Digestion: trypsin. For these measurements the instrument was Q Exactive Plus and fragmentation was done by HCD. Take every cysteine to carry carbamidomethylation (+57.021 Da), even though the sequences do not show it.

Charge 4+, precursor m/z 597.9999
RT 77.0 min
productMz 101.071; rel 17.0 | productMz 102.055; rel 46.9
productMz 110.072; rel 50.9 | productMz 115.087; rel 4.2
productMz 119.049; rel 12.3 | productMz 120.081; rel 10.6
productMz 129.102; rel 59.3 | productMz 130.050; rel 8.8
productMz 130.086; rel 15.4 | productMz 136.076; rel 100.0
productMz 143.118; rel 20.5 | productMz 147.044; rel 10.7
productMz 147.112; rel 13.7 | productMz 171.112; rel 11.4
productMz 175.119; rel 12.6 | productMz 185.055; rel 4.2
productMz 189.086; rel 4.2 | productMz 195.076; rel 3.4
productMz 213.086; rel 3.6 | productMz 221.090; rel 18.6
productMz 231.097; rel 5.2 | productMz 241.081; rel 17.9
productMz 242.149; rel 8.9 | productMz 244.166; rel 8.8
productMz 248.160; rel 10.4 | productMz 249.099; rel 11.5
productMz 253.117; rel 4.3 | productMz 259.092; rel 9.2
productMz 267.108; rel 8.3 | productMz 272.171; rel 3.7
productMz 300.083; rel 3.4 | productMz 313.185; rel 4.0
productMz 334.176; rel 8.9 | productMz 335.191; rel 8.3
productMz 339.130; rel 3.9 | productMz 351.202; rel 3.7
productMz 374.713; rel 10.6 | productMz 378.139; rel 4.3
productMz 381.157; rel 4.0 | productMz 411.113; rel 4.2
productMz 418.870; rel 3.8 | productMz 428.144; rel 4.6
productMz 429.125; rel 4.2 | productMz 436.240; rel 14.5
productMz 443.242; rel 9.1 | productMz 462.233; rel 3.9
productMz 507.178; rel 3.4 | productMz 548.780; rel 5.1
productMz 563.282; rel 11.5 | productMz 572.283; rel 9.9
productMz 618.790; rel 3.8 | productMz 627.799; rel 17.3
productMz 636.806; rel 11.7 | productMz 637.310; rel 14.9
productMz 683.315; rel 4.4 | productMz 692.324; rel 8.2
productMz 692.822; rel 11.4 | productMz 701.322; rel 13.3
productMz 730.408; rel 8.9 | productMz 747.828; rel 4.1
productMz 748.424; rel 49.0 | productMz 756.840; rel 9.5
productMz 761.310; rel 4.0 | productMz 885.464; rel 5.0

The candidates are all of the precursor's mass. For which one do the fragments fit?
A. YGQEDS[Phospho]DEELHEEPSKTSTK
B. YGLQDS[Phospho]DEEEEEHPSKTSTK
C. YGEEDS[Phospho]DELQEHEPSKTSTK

(B)

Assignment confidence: high
Explained peaks:
immonium Y 136.076
y(1)-18 129.102
immonium H 110.072
y(7) 748.424
immonium E 102.055
int(GL-28) 143.118
b(2) 221.090
int(EE-18) 241.081
y(11)-18^2 627.799
immonium Q 101.071
y(1)-17 130.086
y(11)^2+i 637.310
y(4) 436.240
y(1) 147.112
y(12)^2 701.322
y(11)^2 636.806
int(EH-18) 249.099
y(10)-18^2 563.282
y(12)-18^2+i 692.822
int(GL) 171.112
y(7)^2 374.713
y(2) 248.160
y(10)^2 572.283
y(13)-18^2 756.840
int(EE) 259.092
y(8)^2 443.242
int(LQ) 242.149
b(3) 334.176
y(7)-18 730.408
y(3) 335.191
int(EH) 267.108
y(12)-18^2 692.324
int(EE-28) 231.097
int(TS) 189.086
b(7)-98 761.310
int(PSK) 313.185
b(4) 462.233